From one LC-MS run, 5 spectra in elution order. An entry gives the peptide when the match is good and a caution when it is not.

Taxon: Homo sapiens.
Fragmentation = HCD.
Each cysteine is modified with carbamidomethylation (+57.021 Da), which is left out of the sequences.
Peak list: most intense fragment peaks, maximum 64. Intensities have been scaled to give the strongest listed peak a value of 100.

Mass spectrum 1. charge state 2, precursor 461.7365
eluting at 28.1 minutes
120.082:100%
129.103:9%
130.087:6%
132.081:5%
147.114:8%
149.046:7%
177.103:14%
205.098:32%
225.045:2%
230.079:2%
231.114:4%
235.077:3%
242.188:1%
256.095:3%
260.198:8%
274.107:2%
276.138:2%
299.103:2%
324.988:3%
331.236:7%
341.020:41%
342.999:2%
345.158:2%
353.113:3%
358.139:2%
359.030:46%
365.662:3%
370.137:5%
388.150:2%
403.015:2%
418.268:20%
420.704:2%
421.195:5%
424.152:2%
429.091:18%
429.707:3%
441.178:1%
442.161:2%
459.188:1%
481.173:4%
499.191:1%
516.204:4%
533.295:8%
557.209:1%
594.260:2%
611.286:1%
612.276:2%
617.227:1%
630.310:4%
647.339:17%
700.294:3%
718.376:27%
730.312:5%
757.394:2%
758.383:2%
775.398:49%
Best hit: FGANDSALK - confident
Error: +3.1 ppm | Backbone bonds with an ion: 8 of 8 | Protein's organism: Homo sapiens
Marked peaks:
m/z 120.082: imm(F)
m/z 775.398: y8
m/z 205.098: b2
m/z 718.376: y7
m/z 418.268: y4
m/z 647.339: y6
m/z 177.103: a2
m/z 129.103: y1-H2O
m/z 147.114: y1
m/z 533.295: y5
m/z 260.198: y2
m/z 331.236: y3
m/z 130.087: y1-NH3
m/z 630.310: y6-NH3
m/z 358.139: internal GAND
m/z 757.394: y8-H2O
m/z 230.079: internal ND
m/z 388.150: internal ANDS
m/z 276.138: b3
m/z 242.188: y2-H2O

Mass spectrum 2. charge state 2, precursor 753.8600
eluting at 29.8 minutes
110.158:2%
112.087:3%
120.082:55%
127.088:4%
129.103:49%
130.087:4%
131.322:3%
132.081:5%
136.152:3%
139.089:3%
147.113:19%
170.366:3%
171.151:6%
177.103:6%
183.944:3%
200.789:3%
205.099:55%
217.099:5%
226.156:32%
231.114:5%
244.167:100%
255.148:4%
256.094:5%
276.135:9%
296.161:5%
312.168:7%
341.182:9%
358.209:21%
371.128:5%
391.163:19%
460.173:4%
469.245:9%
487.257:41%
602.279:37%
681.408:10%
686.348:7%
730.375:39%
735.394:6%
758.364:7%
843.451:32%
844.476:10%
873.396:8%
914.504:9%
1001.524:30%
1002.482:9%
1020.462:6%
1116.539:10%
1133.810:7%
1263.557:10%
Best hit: FGAN[Deamidated]DSALKDENPK - confident
Error: +3.7 ppm | Backbone bonds with an ion: 12 of 13 | Protein's organism: Homo sapiens
Marked peaks:
m/z 244.167: y2
m/z 120.082: imm(F)
m/z 205.099: b2
m/z 129.103: y1-H2O
m/z 487.257: y4
m/z 730.375: y6
m/z 602.279: y5
m/z 226.156: y2-H2O
m/z 843.451: y7
m/z 1001.524: y9
m/z 358.209: y3
m/z 147.113: y1
m/z 391.163: b4
m/z 1116.539: y10
m/z 1263.557: b12
m/z 914.504: y8
m/z 276.135: b3
m/z 469.245: y4-H2O
m/z 341.182: y3-NH3
m/z 177.103: a2
m/z 1020.462: b10
m/z 130.087: y1-NH3

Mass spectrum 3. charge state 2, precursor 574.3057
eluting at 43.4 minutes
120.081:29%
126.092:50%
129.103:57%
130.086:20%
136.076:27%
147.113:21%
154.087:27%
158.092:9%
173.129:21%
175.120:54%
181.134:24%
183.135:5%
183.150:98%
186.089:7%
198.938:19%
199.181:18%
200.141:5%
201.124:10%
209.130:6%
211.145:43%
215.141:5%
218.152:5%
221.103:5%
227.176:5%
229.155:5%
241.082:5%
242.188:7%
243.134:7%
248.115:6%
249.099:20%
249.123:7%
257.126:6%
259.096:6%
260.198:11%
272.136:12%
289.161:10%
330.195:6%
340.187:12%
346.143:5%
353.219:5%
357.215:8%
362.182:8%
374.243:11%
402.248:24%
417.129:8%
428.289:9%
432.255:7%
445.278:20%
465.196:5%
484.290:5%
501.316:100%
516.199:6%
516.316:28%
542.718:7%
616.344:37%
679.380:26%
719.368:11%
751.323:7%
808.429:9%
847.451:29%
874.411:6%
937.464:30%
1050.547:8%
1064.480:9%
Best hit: PLEEYAANLK - confident
Error: +4.1 ppm | Backbone bonds with an ion: 9 of 9 | Protein's organism: Homo sapiens
Marked peaks:
m/z 183.150: a2
m/z 129.103: y1-H2O
m/z 211.145: b2
m/z 937.464: y8
m/z 516.316: y5
m/z 136.076: imm(Y)
m/z 679.380: y6
m/z 147.113: y1
m/z 130.086: y1-NH3
m/z 445.278: y4
m/z 340.187: b3
m/z 374.243: y3
m/z 260.198: y2
m/z 808.429: y7
m/z 357.215: y3-NH3
m/z 1050.547: y9
m/z 242.188: y2-H2O
m/z 257.126: internal AAN

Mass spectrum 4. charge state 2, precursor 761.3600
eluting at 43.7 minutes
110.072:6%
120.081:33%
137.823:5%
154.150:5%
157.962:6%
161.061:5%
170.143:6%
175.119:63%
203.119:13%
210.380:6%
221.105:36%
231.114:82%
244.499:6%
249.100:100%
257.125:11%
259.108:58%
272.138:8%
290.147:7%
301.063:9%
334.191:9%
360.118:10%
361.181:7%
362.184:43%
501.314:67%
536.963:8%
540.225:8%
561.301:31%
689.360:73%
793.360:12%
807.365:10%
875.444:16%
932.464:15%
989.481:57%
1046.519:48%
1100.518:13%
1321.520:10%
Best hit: [Acetyl]-SFQQGGWGASLADR - confident
Error: +3.0 ppm | Backbone bonds with an ion: 8 of 13 | Protein's organism: Homo sapiens
Marked peaks:
m/z 689.360: y7
m/z 175.119: y1
m/z 259.108: b2-H2O
m/z 989.481: y10
m/z 120.081: imm(F)
m/z 561.301: y5
m/z 875.444: y8
m/z 932.464: y9
m/z 1100.518: y11-NH3
m/z 257.125: internal QQ
m/z 272.138: y2-H2O
m/z 361.181: y3
m/z 290.147: y2

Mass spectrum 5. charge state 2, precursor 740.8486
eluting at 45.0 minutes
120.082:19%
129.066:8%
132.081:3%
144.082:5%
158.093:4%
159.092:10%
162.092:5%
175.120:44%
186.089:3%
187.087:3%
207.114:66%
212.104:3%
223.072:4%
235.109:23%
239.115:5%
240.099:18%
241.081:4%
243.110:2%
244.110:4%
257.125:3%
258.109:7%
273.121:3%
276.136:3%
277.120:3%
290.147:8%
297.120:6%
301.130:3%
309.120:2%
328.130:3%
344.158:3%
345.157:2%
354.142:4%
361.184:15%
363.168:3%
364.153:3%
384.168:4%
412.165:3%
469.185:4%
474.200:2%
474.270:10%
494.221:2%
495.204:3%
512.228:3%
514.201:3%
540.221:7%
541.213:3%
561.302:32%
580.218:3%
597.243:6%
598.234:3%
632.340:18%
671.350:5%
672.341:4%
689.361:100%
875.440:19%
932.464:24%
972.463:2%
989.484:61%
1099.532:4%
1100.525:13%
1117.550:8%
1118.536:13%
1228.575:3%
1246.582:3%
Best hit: SFQ[Deamidated]QGGWGASLADR - possible; alternatively SFQQ[Deamidated]GGWGASLADR - unlikely
Too few site-determining ions to place the modification firmly.
Protein's organism: Homo sapiens
Marked peaks (first sequence):
m/z 689.361: y7
m/z 207.114: a2
m/z 989.484: y10
m/z 175.120: y1
m/z 561.302: y5
m/z 932.464: y9
m/z 235.109: b2
m/z 875.440: y8
m/z 120.082: imm(F)
m/z 632.340: y6
m/z 361.184: y3
m/z 1100.525: y11-NH3
m/z 474.270: y4
m/z 159.092: imm(W)
m/z 290.147: y2
m/z 1117.550: y11
m/z 129.066: internal GA
m/z 258.109: internal Q[Deamidated]Q
m/z 671.350: y7-H2O
m/z 244.110: internal GW
m/z 158.093: y1-NH3
m/z 672.341: y7-NH3
m/z 1099.532: y11-H2O
m/z 364.153: b3
m/z 273.121: y2-NH3
m/z 344.158: y3-NH3
m/z 1228.575: y12-H2O
m/z 1246.582: y12
m/z 301.130: internal GGW
m/z 186.089: internal QG
m/z 277.120: internal FQ[Deamidated]
m/z 243.110: internal QGG
m/z 972.463: y10-NH3
m/z 474.200: b4-H2O